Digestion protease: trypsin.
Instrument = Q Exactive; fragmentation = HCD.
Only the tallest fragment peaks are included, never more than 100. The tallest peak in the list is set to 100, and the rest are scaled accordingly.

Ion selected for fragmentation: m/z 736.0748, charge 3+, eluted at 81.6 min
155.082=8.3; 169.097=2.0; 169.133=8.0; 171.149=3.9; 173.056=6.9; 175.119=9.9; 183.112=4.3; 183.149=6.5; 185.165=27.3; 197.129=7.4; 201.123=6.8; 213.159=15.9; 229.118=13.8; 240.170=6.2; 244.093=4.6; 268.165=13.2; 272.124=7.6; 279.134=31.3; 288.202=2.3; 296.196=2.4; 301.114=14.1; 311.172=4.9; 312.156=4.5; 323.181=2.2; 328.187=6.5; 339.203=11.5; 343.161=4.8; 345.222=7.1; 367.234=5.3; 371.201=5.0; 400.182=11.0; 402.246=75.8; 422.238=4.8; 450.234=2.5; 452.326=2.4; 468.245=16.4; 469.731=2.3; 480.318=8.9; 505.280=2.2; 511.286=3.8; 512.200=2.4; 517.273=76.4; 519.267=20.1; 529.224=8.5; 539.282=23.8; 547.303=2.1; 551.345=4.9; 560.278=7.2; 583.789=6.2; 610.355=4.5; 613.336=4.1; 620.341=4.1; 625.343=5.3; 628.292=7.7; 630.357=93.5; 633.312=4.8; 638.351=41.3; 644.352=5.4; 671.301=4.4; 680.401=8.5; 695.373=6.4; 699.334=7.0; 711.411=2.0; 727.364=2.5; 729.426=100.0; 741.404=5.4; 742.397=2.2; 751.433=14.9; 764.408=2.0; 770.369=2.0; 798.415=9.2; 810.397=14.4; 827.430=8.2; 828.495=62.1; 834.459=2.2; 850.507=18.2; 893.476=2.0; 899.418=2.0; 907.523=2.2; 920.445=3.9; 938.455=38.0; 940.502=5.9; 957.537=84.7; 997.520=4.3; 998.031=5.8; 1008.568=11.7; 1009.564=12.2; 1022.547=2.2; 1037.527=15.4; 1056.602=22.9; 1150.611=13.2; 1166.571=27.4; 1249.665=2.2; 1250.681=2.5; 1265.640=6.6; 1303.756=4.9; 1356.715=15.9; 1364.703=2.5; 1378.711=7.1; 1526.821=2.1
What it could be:
1. VLPGIAEAVGDQVEVVLDGGIR (0.99)
PTMs: none
Chemical formula: C97H164N26O32
Precursor mass error: +0.9 ppm
Matched intensity: 67%
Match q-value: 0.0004
Ions assigned: 155.082 is PG internal, 173.056 is GD internal, 175.119 is y(1), 185.165 is a(2), 201.123 is VE-28 internal, 213.159 is b(2), 229.118 is VE internal, 244.093 is DQ internal, 268.165 is LPG internal, 272.124 is AEA internal, 288.202 is y(2), 301.114 is GDQ internal, 328.187 is VEV internal, 339.203 is PGIA internal, 343.161 is DQV internal, 345.222 is y(3), 367.234 is b(4), 400.182 is VGDQ internal, 402.246 is y(4), 452.326 is a(5), 468.245 is PGIAE internal, 480.318 is b(5), 517.273 is y(5), 539.282 is PGIAEA internal, 613.336 is y(6)-17, 630.357 is y(6), 680.401 is b(7), 711.411 is y(7)-18, 729.426 is y(7), 751.433 is b(8), 828.495 is y(8), 850.507 is b(9), 907.523 is b(10), 940.502 is y(9)-17, 957.537 is y(9), 997.520 is y(20)(2+), 998.031 is y(20)(2+) isotope, 1022.547 is b(11), 1056.602 is y(10), 1150.611 is b(12), 1249.665 is b(13), 1356.715 is y(13), 1378.711 is b(14), 1526.821 is y(15)